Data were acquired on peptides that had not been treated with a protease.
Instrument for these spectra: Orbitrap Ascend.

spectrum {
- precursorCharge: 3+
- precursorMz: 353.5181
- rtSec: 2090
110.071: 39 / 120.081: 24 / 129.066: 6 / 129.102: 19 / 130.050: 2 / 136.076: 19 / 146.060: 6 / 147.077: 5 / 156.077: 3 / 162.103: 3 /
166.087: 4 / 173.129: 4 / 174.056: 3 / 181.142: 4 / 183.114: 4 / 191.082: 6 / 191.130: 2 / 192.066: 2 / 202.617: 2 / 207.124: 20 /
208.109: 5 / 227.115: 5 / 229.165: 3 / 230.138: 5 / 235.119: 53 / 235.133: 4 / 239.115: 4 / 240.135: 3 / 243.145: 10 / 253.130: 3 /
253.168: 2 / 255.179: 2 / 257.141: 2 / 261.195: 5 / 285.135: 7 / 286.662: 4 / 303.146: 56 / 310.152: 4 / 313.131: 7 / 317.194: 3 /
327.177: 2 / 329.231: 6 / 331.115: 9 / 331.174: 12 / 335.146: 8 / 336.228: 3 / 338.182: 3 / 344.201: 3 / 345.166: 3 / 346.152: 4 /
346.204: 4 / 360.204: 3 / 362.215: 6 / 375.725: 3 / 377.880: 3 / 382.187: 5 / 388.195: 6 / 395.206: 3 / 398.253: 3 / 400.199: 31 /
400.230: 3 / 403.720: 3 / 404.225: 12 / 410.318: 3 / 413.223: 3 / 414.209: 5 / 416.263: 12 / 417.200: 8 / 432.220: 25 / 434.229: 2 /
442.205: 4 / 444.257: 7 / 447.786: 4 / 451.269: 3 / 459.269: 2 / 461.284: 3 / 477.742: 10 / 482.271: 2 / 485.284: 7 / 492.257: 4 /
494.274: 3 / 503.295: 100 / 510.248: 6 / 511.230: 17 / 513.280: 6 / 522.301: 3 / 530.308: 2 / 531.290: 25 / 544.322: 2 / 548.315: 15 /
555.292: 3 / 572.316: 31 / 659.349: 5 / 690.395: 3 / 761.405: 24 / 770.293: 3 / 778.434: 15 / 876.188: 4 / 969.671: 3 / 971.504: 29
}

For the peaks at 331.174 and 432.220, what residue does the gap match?
gap=101.046; residue=threonine (T); residue mass=101.048

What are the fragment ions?
166.087 y1
303.146 y2
400.199 y3
971.504 y8
331.174 b3
432.220 b4
531.290 b5
659.349 b6
285.135 y2-H2O
382.187 y3-H2O
510.248 y4-H2O
511.230 y4-NH3
434.229 y7-NH3++
477.742 y8-NH3++
414.209 b4-H2O
513.280 b5-H2O
257.141 b5-H2O++
147.077 a2
404.225 a4
503.295 a5
444.257 internal SRTV
485.284 internal RTVQ
110.071 imm H
120.081 imm F

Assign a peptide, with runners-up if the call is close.
SSRTVQPHF
Match confidence: 0.99
Next best: none

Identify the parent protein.
Ral GTPase-activating protein subunit beta (RALGAPB, Q86X10), residues 1184 to 1192.